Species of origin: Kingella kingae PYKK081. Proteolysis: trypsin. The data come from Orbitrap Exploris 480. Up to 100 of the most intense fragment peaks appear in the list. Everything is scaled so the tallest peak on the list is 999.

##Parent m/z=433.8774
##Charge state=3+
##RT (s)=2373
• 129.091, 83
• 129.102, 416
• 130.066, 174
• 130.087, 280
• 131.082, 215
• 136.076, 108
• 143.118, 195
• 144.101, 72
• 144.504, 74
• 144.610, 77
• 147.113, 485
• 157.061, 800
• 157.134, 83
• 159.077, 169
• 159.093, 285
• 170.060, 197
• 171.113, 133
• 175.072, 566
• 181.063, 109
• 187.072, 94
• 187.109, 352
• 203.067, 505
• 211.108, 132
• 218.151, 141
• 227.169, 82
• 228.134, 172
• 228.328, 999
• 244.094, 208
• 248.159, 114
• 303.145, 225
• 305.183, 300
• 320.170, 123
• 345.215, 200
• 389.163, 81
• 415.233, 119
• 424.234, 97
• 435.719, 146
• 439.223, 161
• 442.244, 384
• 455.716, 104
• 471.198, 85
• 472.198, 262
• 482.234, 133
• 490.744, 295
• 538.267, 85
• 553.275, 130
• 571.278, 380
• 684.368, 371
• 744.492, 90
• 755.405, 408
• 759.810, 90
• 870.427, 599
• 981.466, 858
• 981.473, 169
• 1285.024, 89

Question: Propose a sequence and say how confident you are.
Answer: SDVQDALEHSAK
Confidence: almost certain
Not ruled out: -

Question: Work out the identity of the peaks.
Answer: 129.10 [y(1)-H2O]; 130.09 [y(1)-NH3]; 131.08 [int(SA-CO)]; 147.11 [y(1)]; 159.08 [int(SA)]; 175.07 [a(2)]; 187.07 [int(DA)]; 203.07 [b(2)]; 218.15 [y(2)]; 228.13 [int(VQ)]; 244.09 [int(QD)]; 305.18 [y(3)]; 424.23 [y(4)-H2O]; 435.72 [y(8)^2]; 442.24 [y(4)]; 490.74 [y(9)-H2O^2]; 553.28 [y(5)-H2O]; 571.28 [y(5)]; 684.37 [y(6)]; 755.41 [y(7)]; 870.43 [y(8)]; 981.47 [y(9)-NH3]

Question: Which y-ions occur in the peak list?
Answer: y1, y2, y3, y4, y5, y6, y7 and y8.

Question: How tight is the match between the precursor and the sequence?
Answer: A theoretical m/z of 433.8774 puts the error at +0.1 ppm.

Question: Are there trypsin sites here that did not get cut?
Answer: Zero.